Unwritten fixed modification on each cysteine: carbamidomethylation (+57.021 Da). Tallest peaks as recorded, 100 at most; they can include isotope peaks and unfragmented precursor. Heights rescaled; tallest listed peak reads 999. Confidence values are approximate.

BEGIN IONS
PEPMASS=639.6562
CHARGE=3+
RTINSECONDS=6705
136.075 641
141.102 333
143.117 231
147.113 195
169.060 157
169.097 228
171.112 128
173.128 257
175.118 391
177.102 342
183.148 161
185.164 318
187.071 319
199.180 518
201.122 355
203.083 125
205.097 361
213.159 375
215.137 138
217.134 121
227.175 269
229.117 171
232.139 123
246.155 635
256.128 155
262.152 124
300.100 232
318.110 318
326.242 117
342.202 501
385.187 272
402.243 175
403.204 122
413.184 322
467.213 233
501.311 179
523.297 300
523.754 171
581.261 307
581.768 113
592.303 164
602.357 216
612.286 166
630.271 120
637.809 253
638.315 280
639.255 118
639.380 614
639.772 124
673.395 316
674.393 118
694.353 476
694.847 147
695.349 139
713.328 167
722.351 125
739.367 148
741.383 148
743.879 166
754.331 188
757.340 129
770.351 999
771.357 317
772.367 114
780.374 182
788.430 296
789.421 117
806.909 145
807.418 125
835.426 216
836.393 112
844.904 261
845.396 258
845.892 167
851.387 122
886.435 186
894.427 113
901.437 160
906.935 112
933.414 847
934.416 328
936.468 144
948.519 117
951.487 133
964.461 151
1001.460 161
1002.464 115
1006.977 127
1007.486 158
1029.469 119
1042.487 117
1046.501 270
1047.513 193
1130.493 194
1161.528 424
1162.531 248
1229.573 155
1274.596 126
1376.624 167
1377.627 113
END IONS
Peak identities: y1 175.12 | y2 246.16 | y5 612.29 | y6 713.33 | y7 770.35 | y8 933.41 | y8++ 467.21 | y9 1046.50 | y9++ 523.75 | y10 1161.53 | y10++ 581.26 | y11 1274.60 | y11++ 637.81 | y12++ 694.35 | y13++ 743.88 | b2 187.07 | b3 318.11 | b15++ 836.39 | y9-NH3 1029.47 | b2-H2O 169.06 | b3-H2O 300.10 | b4-H2O 413.18 | internal LVL 326.24 | internal LLD 342.20 | imm. Y 136.08 | y10++ iso1 581.77 | y11++ iso1 638.32 | y7 iso1 771.36 | y7 iso2 772.37 | y8 iso1 934.42 | y9 iso1 1047.51 | y10 iso1 1162.53
Interpretation: EGMLVLLDLYGTNHDAR - 99%
Mass error: +0.3 ppm
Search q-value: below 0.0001
Neutral mass: 1915.947 Da

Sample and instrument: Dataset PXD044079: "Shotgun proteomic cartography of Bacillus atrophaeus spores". The sample comes from Bacillus atrophaeus ATCC 9372. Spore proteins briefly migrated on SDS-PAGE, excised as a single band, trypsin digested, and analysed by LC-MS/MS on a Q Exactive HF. The sample: strain: ATCC 9372; material: spores; extract: SDS-PAGE single band, trypsin digest. The protease used was trypsin. Measurements were performed with Q Exactive HF as the instrument.